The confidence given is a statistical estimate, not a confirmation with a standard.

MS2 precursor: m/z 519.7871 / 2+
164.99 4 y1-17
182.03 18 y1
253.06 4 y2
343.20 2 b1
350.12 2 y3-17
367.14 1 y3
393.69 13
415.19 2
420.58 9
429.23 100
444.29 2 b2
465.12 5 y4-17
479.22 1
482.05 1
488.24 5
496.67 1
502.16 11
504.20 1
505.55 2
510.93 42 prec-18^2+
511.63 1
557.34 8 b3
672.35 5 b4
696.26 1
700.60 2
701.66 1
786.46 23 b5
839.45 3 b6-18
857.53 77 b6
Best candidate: [+229.1629]-ITLDNAY
Confidence in the match: 0.99
PTMs: a TMT 6/10/11-plex tag on the N-terminus
Molecular formula: C44[13C]4H76N9[15N]O15
Precursor error: +0.0 ppm
Neutral mass: 1037.560 Da
Specificity: one end was not made by the enzyme
Stretches of unproven order: none

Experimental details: In terms of species, the sample is from Homo sapiens. Conditions of this sample: run type: fraction series; strain: Jurkat; material: cells; health: T-cell acute lymphoblastic leukemia cell line; time: 4 hours; tmt channels: vehicle (DMSO) x3, ALV1 1 µM, ALV2 1 µM; fraction: 4. The protein sample was treated with trypsin for digestion. Setup: Orbitrap Fusion Lumos, CID. Fragment m/z values are accurate only to about 0.5.